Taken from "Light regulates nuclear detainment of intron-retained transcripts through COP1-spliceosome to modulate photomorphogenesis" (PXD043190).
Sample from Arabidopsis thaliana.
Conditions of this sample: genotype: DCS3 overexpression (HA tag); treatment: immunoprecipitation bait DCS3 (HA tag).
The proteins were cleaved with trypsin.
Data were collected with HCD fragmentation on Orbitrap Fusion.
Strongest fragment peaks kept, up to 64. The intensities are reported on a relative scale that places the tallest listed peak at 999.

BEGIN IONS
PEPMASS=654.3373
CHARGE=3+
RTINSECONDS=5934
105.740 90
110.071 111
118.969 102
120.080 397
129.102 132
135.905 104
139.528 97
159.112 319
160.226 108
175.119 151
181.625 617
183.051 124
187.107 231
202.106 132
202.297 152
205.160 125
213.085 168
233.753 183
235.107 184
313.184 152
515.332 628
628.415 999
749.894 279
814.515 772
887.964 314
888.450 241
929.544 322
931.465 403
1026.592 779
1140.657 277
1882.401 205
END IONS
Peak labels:
175.12	y1
515.33	y4
628.42	y5
814.52	y7
929.54	y8
1026.59	y9
1140.66	y10
749.89	y13^2+
887.96	y15^2+
931.47	y16^2+
187.11	b2
159.11	a2
235.11	int. SF
120.08	Imm-F
Likeliest peptide: VSFEDKDNPDSVLNLLR, 99%
Modified residues: none | Monoisotopic mass: 1959.9902 Da | Precursor mass error: -0.1 ppm | Share of listed intensity explained: 68% | Backbone bonds with an ion: 10 of 16